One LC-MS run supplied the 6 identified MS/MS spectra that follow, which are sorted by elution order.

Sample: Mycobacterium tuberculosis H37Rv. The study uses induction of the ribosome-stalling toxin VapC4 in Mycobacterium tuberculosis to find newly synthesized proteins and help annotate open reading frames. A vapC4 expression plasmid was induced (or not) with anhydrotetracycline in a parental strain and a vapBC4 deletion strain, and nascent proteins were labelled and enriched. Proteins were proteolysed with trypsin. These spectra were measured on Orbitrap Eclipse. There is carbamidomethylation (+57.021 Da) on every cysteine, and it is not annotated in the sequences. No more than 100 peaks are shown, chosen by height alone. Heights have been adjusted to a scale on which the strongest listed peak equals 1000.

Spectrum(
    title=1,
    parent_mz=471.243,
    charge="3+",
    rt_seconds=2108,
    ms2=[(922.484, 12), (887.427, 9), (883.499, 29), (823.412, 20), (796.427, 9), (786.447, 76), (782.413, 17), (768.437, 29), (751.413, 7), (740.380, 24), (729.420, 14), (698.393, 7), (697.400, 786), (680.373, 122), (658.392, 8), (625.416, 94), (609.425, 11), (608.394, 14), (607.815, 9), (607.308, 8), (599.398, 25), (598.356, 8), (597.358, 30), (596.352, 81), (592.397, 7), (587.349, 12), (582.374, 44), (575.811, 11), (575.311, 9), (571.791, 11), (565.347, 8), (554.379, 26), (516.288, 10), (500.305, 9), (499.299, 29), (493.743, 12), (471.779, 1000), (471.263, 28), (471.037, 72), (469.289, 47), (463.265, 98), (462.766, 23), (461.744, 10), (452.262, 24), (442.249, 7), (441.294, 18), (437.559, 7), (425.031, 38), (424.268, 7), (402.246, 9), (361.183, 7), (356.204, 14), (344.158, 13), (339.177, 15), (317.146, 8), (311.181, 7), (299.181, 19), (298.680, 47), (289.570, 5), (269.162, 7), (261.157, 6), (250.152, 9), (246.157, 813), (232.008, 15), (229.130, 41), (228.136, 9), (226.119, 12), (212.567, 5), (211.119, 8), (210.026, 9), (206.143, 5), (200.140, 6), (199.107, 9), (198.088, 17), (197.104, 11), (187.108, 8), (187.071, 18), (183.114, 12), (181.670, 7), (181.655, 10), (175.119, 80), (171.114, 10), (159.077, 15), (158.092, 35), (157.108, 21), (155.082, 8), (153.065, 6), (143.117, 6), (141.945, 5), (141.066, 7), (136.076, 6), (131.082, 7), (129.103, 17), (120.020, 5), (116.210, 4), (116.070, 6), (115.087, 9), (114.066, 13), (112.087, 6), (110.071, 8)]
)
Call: TPAGVVM(ox)SHQNVR
Match probability: 0.90
Alternatives: none
Modified residues: oxidation on M7 | Theoretical neutral mass: 1410.7038 Da
Identified fragments:
m/z 175.119: y1 +R
m/z 516.288: y4 +QNV
m/z 740.380: y6 +SH
m/z 493.743: y8^2+ +VM(ox)
m/z 571.791: y10^2+ +GV
m/z 607.308: y11^2+ +A
m/z 437.559: y12^3+ +P
m/z 199.107: b2 +TP
m/z 157.108: y1-H2O
m/z 158.092: y1-NH3
m/z 823.412: y7-CH4SO
m/z 922.484: y8-CH4SO
m/z 461.744: y8-CH4SO^2+
m/z 575.311: y11-CH4SO^2+
m/z 171.114: a2
m/z 110.071: immonium H
m/z 112.087: immonium R-NH3
m/z 575.811: y11-CH4SO^2+ M+1
m/z 607.815: y11^2+ M+1
Probable second peptide in the scan: RGAAIIDAR, charge 2, m/z 471.78; its peaks: y2 246.157, b4 356.204, y3 361.183, b5 469.289, b6 582.374, y5 587.349, y6 658.392, b7 697.400, b8 768.437, y8 786.447

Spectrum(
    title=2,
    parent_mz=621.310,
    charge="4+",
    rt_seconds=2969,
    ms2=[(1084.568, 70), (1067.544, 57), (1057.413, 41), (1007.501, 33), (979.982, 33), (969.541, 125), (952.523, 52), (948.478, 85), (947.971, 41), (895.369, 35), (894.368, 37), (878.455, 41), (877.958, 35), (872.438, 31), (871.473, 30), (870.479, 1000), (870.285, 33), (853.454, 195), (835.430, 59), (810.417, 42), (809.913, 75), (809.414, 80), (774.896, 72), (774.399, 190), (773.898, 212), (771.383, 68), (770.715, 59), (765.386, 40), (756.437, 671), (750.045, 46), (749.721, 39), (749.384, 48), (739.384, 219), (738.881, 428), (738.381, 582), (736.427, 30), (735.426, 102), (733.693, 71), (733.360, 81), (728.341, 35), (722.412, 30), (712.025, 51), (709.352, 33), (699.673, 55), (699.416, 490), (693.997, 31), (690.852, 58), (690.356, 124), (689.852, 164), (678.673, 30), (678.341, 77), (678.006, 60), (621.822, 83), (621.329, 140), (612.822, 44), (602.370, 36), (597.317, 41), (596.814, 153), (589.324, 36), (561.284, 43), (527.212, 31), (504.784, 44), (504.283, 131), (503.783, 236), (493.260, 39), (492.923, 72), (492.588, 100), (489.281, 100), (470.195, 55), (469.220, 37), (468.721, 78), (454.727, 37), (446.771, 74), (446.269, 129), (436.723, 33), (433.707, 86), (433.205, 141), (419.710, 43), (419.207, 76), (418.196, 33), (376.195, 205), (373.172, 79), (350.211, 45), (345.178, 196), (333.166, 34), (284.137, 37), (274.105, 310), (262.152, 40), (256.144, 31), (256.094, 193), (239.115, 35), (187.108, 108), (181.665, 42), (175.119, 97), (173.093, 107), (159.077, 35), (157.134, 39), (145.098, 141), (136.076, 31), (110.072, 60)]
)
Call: TAITHGM(ox)HAAPWADDRPGAHVVR
Match probability: 0.99
Alternatives: none
Modified residues: oxidation on M7 | Theoretical neutral mass: 2481.2084 Da
Identified fragments:
m/z 175.119: y1 +R
m/z 735.426: y7
m/z 446.269: y8^2+ +R
m/z 503.783: y9^2+ +D
m/z 596.814: y11^2+ +AD
m/z 689.852: y12^2+ +W
m/z 738.381: y13^2+ +P
m/z 492.588: y13^3+
m/z 773.898: y14^2+ +A
m/z 809.414: y15^2+ +A
m/z 877.958: y16^2+ +H
m/z 979.982: y18^2+ +GM(ox)
m/z 770.715: y21^3+ +ITH
m/z 173.093: b2 +TA
m/z 728.341: b7
m/z 433.205: b8^2+ +H
m/z 468.721: b9^2+ +A
m/z 765.386: y14-NH3^2+
m/z 947.971: y18-CH4SO^2+
m/z 872.438: b9-CH4SO
m/z 145.098: a2
m/z 110.072: immonium H
m/z 433.707: b8^2+ M+1
m/z 446.771: y8^2+ M+1
m/z 469.220: b9^2+ M+1
m/z 492.923: y13^3+ M+1
m/z 493.260: y13^3+ M+2
m/z 504.283: y9^2+ M+1
m/z 504.784: y9^2+ M+2
m/z 597.317: y11^2+ M+1
m/z 690.356: y12^2+ M+1
m/z 690.852: y12^2+ M+2
m/z 736.427: y7 M+1
m/z 738.881: y13^2+ M+1
m/z 739.384: y13^2+ M+2
m/z 774.399: y14^2+ M+1
m/z 774.896: y14^2+ M+2
m/z 809.913: y15^2+ M+1
m/z 810.417: y15^2+ M+2
m/z 878.455: y16^2+ M+1
m/z 948.478: y18-CH4SO^2+ M+1
Probable second peptide in the scan: ASDVNGPLINSR, charge 2, m/z 621.83; its peaks: b2 159.077, y2 262.152, b3 274.105, b4 373.172, y3 376.195, y4 489.281, y6 699.416, y7 756.437, y8 870.479

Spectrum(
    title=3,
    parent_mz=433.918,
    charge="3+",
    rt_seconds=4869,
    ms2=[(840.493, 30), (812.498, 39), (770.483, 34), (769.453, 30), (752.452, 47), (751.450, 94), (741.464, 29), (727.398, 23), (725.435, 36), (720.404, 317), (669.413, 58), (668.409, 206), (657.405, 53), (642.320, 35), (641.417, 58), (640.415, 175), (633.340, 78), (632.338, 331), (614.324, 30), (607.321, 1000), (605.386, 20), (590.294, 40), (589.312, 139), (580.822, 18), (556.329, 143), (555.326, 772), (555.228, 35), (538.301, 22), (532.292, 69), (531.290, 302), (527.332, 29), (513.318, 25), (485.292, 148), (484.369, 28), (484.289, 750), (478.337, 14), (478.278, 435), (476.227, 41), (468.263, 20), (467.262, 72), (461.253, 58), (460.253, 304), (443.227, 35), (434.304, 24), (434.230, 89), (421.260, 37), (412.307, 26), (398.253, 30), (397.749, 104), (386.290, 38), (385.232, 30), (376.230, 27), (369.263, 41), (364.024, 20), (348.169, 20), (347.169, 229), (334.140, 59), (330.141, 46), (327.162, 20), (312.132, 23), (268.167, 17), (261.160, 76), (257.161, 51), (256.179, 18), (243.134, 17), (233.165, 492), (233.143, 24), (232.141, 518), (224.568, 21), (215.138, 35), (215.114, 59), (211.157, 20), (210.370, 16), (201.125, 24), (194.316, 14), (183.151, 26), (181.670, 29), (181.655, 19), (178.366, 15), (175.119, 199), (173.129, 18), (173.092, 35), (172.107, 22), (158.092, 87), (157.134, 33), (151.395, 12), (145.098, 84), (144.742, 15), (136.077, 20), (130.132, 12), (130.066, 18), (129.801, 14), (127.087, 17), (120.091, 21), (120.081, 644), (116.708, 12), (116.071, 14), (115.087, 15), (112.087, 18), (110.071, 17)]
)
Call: RVLDALTALDGR
Match probability: 0.99
Alternatives: none
Modified residues: none | Theoretical neutral mass: 1298.7306 Da
Identified fragments:
m/z 175.119: y1 +R
m/z 232.141: y2 +G
m/z 347.169: y3 +D
m/z 460.253: y4 +L
m/z 531.290: y5 +A
m/z 632.338: y6 +T
m/z 256.179: b2 +RV
m/z 369.263: b3 +L
m/z 484.289: b4 +D
m/z 555.326: b5 +A
m/z 668.409: b6 +L
m/z 769.453: b7 +T
m/z 385.232: b7^2+
m/z 840.493: b8 +A
m/z 158.092: y1-NH3
m/z 215.114: y2-NH3
m/z 330.141: y3-NH3
m/z 443.227: y4-NH3
m/z 614.324: y6-H2O
m/z 120.081: b2-NH3^2+
m/z 467.262: b4-NH3
m/z 538.301: b5-NH3
m/z 751.450: b7-H2O
m/z 376.230: b7-H2O^2+
m/z 527.332: a5
m/z 640.415: a6
m/z 741.464: a7
m/z 812.498: a8
m/z 145.098: TA-CO internal
m/z 173.092: TA internal
m/z 215.138: LT internal
m/z 112.087: immonium R-NH3
m/z 233.143: y2 M+1
m/z 348.169: y3 M+1
m/z 461.253: y4 M+1
m/z 468.263: b4-NH3 M+1
m/z 485.292: b4 M+1
m/z 532.292: y5 M+1
m/z 556.329: b5 M+1
m/z 633.340: y6 M+1
m/z 641.417: a6 M+1
m/z 669.413: b6 M+1
m/z 752.452: b7-H2O M+1
Probable second peptide in the scan: FLEGFVR, charge 2, m/z 434.24; its peaks: b2 261.160, y3 421.260, y4 478.278, y5 607.321, y6 720.404

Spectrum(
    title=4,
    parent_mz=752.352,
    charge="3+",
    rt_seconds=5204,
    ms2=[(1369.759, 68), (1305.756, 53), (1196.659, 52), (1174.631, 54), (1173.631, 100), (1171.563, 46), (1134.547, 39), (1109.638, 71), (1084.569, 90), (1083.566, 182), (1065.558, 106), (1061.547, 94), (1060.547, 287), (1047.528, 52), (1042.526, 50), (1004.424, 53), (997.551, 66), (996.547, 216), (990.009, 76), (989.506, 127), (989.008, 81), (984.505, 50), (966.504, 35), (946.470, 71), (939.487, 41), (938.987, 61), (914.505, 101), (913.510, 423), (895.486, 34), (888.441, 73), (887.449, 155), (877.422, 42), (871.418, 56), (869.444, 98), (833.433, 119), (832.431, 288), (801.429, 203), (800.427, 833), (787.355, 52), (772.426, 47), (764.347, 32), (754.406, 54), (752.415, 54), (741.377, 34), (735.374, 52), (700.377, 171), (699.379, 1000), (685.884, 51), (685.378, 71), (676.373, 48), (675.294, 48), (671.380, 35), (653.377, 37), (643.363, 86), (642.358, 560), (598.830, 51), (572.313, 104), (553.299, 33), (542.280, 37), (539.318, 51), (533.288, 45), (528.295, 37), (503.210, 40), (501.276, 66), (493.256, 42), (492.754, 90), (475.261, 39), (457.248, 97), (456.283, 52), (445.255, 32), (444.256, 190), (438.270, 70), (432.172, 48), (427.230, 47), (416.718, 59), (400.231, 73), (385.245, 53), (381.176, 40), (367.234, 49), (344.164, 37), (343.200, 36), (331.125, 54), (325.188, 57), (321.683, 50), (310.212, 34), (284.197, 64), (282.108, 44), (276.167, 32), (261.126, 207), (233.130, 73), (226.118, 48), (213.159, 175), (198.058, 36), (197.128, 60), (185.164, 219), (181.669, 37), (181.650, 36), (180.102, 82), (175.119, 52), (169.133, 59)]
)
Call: DPSVMNSFGSVSTNPYATGPAR
Match probability: 0.90
Alternatives: none
Modified residues: none | Theoretical neutral mass: 2254.0324 Da
Identified fragments:
m/z 175.119: y1 +R
m/z 400.231: y4 +GPA
m/z 501.276: y5 +T
m/z 572.313: y6 +A
m/z 735.374: y7 +Y
m/z 832.431: y8 +P
m/z 416.718: y8^2+
m/z 946.470: y9 +N
m/z 1047.528: y10 +T
m/z 1134.547: y11 +S
m/z 282.108: b3-H2O
m/z 381.176: b4-H2O
m/z 1004.424: b10-H2O
m/z 833.433: y8 M+1
Probable second peptide in the scan: IVATATSGADPVIM(ox)LTGPTPATR, charge 3, m/z 752.74; its peaks: b2 213.159, y2 276.167, b3 284.197, b4 385.245, y4 444.256, b5 456.283, y6 642.358, y7 699.379, y8 800.427, b10 887.449, y9 913.510, y10 1060.547, b12 1083.566, y11 1173.631

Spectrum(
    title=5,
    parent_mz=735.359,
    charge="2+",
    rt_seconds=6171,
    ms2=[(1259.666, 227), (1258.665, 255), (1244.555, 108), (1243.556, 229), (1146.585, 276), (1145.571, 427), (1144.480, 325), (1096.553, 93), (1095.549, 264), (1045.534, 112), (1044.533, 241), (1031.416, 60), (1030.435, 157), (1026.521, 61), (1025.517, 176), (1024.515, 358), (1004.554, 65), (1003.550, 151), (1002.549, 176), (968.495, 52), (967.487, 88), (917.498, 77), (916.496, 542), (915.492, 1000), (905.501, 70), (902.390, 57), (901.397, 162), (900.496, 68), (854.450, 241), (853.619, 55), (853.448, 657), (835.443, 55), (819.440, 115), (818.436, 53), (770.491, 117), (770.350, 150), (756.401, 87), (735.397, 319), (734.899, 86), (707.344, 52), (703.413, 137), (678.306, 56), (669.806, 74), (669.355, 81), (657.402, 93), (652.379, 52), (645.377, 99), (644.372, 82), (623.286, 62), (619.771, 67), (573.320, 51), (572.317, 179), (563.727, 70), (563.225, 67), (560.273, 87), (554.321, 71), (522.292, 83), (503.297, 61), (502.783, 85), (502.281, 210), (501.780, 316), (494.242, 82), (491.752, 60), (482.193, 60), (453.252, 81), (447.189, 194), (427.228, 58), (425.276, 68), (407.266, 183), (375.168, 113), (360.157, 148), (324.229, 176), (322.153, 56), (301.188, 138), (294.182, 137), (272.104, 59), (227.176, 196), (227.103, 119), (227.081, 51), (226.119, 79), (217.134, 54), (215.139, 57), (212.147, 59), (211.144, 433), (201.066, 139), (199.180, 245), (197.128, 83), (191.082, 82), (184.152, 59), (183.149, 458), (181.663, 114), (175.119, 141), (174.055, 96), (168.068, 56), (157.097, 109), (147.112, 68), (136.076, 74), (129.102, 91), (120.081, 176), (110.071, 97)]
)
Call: LLVNEMFETMSR
Match probability: 0.99
Alternatives: none
Modified residues: none | Theoretical neutral mass: 1468.7054 Da
Identified fragments:
m/z 175.119: y1 +R
m/z 494.242: y4 +TMS
m/z 623.286: y5 +E
m/z 770.350: y6 +F
m/z 901.397: y7 +M
m/z 1030.435: y8 +E
m/z 1144.480: y9 +N
m/z 1243.556: y10 +V
m/z 227.176: b2 +LL
m/z 563.727: y9-H2O^2+
m/z 669.806: y11-H2O^2+
m/z 199.180: a2
m/z 120.081: immonium F
m/z 1244.555: y10 M+1

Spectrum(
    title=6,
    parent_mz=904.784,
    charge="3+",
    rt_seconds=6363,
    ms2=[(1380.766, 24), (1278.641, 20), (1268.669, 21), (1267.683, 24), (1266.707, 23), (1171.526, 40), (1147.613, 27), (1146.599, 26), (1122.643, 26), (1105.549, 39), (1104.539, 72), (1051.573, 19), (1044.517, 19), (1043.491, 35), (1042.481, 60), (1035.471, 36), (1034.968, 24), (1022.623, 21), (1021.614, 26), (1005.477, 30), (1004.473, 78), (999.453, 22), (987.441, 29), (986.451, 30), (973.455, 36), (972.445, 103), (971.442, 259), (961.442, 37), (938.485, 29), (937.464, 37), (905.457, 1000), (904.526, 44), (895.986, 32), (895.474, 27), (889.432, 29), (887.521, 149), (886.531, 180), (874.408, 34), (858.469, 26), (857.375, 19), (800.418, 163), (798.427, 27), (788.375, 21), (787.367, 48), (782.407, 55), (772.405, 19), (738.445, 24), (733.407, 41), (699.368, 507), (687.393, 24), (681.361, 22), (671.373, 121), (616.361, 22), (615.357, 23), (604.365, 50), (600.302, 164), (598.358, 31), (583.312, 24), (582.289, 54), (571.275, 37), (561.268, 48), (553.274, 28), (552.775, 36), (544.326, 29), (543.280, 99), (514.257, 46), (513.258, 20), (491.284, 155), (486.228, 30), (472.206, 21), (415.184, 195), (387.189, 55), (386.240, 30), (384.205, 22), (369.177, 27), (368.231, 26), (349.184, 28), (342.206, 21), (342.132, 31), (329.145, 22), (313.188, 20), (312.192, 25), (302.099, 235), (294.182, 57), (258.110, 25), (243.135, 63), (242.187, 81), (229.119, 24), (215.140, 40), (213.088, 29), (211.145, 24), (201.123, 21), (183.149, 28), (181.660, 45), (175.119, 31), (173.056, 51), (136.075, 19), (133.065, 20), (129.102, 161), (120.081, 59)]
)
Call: FAADTNDLGVPITLLEAPSPEPDSSR
Match probability: 0.90
Alternatives: none
Modified residues: none | Theoretical neutral mass: 2711.3290 Da
Identified fragments:
m/z 175.119: y1 +R
m/z 349.184: y3 +SS
m/z 561.268: y5 +PD
m/z 787.367: y7 +PE
m/z 874.408: y8 +S
m/z 971.442: y9 +P
m/z 486.228: y9^2+
m/z 1042.481: y10 +A
m/z 1171.526: y11 +E
m/z 1004.473: b10
m/z 857.375: y8-NH3
m/z 895.474: y17-H2O^2+
m/z 986.451: b10-H2O
m/z 987.441: b10-NH3
m/z 120.081: immonium F
m/z 788.375: y7 M+1
m/z 972.445: y9 M+1
m/z 973.455: y9 M+2
m/z 1005.477: b10 M+1
m/z 1043.491: y10 M+1